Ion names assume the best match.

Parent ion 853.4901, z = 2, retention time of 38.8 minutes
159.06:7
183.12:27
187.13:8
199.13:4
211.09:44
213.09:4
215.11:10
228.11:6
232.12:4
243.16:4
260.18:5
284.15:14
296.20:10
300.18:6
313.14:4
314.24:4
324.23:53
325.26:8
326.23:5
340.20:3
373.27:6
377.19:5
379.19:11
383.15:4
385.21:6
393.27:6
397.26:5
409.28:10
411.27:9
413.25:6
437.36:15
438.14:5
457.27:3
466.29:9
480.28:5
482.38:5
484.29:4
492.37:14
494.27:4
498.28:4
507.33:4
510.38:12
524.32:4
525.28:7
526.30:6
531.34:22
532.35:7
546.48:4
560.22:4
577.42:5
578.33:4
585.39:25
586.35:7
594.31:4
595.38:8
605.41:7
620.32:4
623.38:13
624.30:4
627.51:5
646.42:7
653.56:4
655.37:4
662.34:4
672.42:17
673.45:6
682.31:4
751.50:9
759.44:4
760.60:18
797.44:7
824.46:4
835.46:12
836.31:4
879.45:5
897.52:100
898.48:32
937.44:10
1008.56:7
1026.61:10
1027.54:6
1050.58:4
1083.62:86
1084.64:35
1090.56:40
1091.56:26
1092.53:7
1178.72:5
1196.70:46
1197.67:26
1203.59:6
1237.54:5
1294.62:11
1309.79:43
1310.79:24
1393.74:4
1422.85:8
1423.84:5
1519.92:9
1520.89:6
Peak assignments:
897.52 y8
1083.62 y10
1196.70 y11
1309.79 y12
1084.64 y10 M+1
898.48 y8 M+1
1197.67 y11 M+1
585.39 y5
1310.79 y12 M+1
760.60 y14^2
672.42 y6
284.15 b3
492.37 b5-H2O
623.38 b6
510.38 b5
379.19 b4-H2O
1026.61 y9
751.50 y14-H2O^2
1519.92 y14
595.38 a6
1422.85 y13
187.13 b2
586.35 y5 M+1
605.41 b6-H2O
159.06 a2
1008.56 y9-H2O
1027.54 y9 M+1
373.27 y3
1520.89 y14 M+1
673.45 y6 M+1
397.26 b4
260.18 y2
1178.72 y11-H2O
482.38 a5
1423.84 y13 M+1
879.45 y8-H2O
243.16 y2-NH3
624.30 b6 M+1
Call: SVPILLGEPQSPDLLK
Estimated probability: 0.99
PTMs: none
Theoretical neutral mass: 1704.9662 Da
Intensity explained: 55%
Bond coverage: 11 of 15
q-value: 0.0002
Order taken from the database: S1-V2, P9-Q10, P12-D13, L15-K16

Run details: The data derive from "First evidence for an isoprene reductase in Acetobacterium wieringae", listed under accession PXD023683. The sample: organism: enrichment culture (Acetobacterium wieringae and Comamonas sp.); material: cells; medium: H2/bicarbonate minimal medium; treatment: no isoprene; time: 10 days. The peptides come from proteins digested with trypsin. Tandem mass spectra were obtained on Orbitrap Fusion Lumos by means of HCD fragmentation. The fragment scans are low resolution (about ±0.5 m/z).